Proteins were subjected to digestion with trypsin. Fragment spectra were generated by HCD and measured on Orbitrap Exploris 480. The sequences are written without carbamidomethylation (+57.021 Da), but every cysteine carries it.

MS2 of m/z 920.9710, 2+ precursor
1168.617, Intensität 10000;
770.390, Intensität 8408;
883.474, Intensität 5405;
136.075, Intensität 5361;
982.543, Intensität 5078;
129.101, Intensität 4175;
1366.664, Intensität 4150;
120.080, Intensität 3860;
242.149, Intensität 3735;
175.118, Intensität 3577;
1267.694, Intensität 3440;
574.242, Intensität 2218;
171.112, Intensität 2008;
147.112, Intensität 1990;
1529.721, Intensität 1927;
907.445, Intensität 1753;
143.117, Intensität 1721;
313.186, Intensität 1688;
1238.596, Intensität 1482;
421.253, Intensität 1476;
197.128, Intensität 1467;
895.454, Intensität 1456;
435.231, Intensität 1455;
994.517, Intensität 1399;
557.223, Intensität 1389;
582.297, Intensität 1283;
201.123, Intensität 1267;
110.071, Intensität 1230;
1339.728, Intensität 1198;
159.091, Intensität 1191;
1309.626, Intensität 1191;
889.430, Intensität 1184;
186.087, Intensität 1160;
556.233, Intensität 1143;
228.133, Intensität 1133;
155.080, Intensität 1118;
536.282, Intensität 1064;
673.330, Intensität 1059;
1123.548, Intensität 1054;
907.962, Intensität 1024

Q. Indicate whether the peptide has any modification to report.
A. No, none.

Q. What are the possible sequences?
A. ATSENAVWVLPHDFVR 99%

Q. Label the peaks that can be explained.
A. 110.071 -> H immonium, 120.080 -> F immonium, 143.117 -> internal AV-CO, 155.080 -> b2-H2O, 159.091 -> W immonium, 171.112 -> internal AV, 175.118 -> y1, 186.087 -> internal NA, 421.253 -> y3, 536.282 -> y4, 556.233 -> b6-H2O, 557.223 -> b6-NH3, 574.242 -> b6, 673.330 -> y5, 770.390 -> y6, 883.474 -> y7, 982.543 -> y8, 1267.694 -> y10

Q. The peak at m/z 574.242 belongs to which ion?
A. m/z 574.242 is assigned as b6, that is, the first 6 residues (ATSENA), charge 1+.

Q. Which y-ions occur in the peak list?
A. y1, y3, y4, y5, y6, y7, y8 and y10.